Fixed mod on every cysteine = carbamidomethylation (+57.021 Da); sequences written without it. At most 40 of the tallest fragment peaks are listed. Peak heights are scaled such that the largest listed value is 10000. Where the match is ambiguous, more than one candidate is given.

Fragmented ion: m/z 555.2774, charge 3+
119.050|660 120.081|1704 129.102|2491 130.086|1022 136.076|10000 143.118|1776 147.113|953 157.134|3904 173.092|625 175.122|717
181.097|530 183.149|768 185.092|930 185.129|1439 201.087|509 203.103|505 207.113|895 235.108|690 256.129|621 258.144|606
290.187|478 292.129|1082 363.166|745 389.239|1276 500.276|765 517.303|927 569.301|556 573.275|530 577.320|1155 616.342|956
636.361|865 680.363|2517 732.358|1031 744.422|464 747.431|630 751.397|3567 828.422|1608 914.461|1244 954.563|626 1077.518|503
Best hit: ALTTAEYYAYQLEK
Confidence: confident
Precursor error: -2.2 ppm
Explained intensity: 72%
From protein: Vacuolar proton pump subunit B (BJF96_g7959, A0A2J8ER40)
Protein positions: 253-266
Organism: Verticillium dahliae
Precursor neutral mass: 1662.810 Da
Order taken from the database: A1-L2, T3-E6, L12-E13
Assignments:
m/z 129.102: y1-18
m/z 130.086: y1-17
m/z 136.076: Y immonium
m/z 147.113: y1
m/z 157.134: a2
m/z 173.092: internal TA
m/z 185.092: internal TT-18
m/z 185.129: b2
m/z 201.087: internal AE
m/z 203.103: internal TT
m/z 207.113: internal YA-28
m/z 235.108: internal YA
m/z 258.144: y2-18
m/z 292.129: internal YQ
m/z 363.166: internal AYQ
m/z 389.239: y3
m/z 500.276: y4-17
m/z 517.303: y4
m/z 680.363: y5
m/z 732.358: b7-18
m/z 751.397: y6
m/z 914.461: y7
m/z 1077.518: y8

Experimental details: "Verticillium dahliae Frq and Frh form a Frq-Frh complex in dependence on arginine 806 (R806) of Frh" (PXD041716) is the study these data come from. Source species: Verticillium dahliae JR2. Sample conditions: strain: JR2; material: mycelium; medium: simulated xylem medium; time: 2 days; extract: GFP pull-down eluate. Proteins were subjected to digestion with trypsin. Acquired on Q Exactive HF. Processing: isotope clusters collapsed and converted to charge 1; other peaks left as measured.